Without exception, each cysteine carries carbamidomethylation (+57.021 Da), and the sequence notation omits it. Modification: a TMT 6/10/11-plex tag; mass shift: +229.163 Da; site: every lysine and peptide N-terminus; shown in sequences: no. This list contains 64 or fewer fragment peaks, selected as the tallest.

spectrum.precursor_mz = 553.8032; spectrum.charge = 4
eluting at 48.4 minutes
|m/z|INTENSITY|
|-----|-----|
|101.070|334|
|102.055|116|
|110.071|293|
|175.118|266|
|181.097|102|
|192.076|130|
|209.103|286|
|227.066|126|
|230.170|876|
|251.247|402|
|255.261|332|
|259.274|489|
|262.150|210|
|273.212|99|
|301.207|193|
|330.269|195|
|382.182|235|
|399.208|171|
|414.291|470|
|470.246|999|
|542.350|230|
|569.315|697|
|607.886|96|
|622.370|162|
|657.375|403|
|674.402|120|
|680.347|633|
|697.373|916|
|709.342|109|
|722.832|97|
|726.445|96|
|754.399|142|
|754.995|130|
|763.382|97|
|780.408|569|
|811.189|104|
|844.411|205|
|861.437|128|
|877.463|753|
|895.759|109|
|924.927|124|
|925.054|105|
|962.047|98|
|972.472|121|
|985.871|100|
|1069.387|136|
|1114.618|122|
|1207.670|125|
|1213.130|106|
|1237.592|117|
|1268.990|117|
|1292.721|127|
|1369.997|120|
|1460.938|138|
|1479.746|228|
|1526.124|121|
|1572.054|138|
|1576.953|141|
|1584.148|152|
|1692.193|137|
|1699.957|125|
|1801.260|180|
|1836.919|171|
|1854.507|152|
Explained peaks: y1+ +R = 175.118, y2+ +S = 262.150, y3+ +H = 399.208, y4+ +A = 470.246, y5+ +V = 569.315, y6+ +Q = 697.373, y7+ +M[Oxidation] = 844.411, b1+ +A = 301.207, b2+ +I = 414.291, b3+ +Q = 542.350, b4+ +D = 657.375, y3-NH3+ = 382.182, y6-NH3+ = 680.347, y7-CH4SO+ = 780.408, y8-CH4SO+ = 877.463, a1+ = 273.212, imm. Q = 101.070, imm. E = 102.055, imm. H = 110.071, tag ion = 230.170
Possible sequences:
1. AIQDKEQPM[Oxidation]QVAHSR	secure
PTMs: oxidation on M9
Molecular formula: C88[13C]8H160N26[15N]2O29S
Precursor error: +0.1 ppm
Backbone bonds with an ion: 11 of 14
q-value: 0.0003
From protein: Tektin (MGAL_10B026084, A0A8B6GHQ1)
Observed mass: 2211.184 Da
Order taken from the database: K5-P8

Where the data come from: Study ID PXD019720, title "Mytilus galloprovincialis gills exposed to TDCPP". Source species: Mytilus galloprovincialis. Sample details: run type: fraction series; material: gills; mixed conditions: control, solvent control (acetone) and TDCPP 10 µg/L at 7 and 28 days; extract: high pH reversed-phase peptide fraction; fraction: fraction 5. The protein sample was treated with trypsin for digestion. Measurements were performed with LTQ Orbitrap Elite as the instrument.